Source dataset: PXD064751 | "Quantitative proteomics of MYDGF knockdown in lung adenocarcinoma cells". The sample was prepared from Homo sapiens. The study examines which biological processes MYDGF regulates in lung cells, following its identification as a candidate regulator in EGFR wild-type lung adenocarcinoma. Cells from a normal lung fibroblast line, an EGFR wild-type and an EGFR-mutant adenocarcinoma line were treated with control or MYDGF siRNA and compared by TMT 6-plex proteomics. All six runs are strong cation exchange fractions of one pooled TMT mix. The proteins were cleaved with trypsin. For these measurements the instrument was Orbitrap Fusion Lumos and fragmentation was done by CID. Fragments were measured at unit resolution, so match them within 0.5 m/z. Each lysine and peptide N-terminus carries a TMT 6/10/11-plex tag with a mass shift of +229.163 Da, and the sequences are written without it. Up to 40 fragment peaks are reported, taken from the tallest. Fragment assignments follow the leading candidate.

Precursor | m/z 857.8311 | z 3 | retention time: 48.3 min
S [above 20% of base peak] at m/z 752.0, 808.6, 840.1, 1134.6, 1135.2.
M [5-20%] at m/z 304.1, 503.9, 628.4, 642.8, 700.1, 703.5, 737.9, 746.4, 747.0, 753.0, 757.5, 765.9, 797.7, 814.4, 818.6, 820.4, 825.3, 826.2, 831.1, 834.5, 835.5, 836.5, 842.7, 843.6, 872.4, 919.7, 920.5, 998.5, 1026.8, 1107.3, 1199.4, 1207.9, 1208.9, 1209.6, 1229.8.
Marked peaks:
y2+ +ER: 304.1
y6++: 503.9
y18++: 1107.3
b4+: 628.4
b5+ +E: 757.5
b6+ +G: 814.4
b8+ +AL: 998.5
b15++: 1026.8
b17++ +TD: 1134.6
b18++ +E: 1199.4
Best match: EVGLEGALLILLDKETDER
Reliability: 0.99
Competing matches: none found
Modified residues: only the fixed ones; Formula: C108[13C]8H197N25[15N]2O37; Calculated mass: 2570.4573 Da; Error: +5.5 ppm; Intensity explained: 25%; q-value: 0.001; Order not shown by the fragments: V2-L4, A7-L8, L9-D13, K14-E15, T16-D17